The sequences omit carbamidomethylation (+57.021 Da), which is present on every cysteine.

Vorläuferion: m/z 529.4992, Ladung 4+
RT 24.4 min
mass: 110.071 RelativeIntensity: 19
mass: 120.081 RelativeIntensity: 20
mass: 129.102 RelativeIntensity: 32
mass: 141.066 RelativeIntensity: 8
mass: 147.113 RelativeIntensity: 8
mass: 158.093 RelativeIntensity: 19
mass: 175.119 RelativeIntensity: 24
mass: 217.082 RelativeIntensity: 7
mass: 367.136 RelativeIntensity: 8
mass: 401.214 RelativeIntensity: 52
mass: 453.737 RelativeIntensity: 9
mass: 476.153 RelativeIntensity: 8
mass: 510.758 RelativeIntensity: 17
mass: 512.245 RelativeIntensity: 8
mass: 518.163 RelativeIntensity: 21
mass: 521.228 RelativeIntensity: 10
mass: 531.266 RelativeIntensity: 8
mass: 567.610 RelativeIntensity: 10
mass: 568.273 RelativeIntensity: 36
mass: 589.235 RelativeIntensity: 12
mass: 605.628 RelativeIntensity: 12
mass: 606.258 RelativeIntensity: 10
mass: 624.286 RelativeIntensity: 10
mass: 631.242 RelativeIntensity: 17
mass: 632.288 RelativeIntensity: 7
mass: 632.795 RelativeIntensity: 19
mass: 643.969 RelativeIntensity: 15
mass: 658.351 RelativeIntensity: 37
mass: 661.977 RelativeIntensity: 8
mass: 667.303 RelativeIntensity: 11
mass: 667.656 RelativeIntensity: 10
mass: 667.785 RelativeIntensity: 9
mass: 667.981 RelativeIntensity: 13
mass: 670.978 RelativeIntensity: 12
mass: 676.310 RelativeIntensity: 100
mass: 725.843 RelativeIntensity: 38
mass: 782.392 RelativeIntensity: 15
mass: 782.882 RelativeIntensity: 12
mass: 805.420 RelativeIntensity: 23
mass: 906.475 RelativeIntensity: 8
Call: NADNHLVSEDNTFKEPER (confident, 99%)
Elemental formula: C88H135N27O34
Calculated monoisotopic mass: 2113.9665 Da
Error: +0.6 ppm
Cleavages seen: 14 of 17
Observed mass: 2113.968 Da
Explained peaks: 110.07 (Imm-H) | 120.08 (Imm-F) | 158.09 (a2) | 175.12 (y1) | 217.08 (internal SE) | 367.14 (internal DNH) | 401.21 (y3) | 453.74 (y7++) | 510.76 (y8++) | 512.25 (y4-H2O) | 567.61 (y14+++) | 568.27 (y9++) | 605.63 (y15+++) | 624.29 (y10-NH3++) | 632.80 (y10++) | 643.97 (y16+++) | 658.35 (y5) | 667.30 (y11-H2O++) | 676.31 (y11++) | 725.84 (y12++) | 782.39 (y13++) | 805.42 (y6) | 906.48 (y7)

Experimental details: Sample conditions: run type: standard. The method of fragmentation was HCD. No biological sample was used; the peptides were synthesised.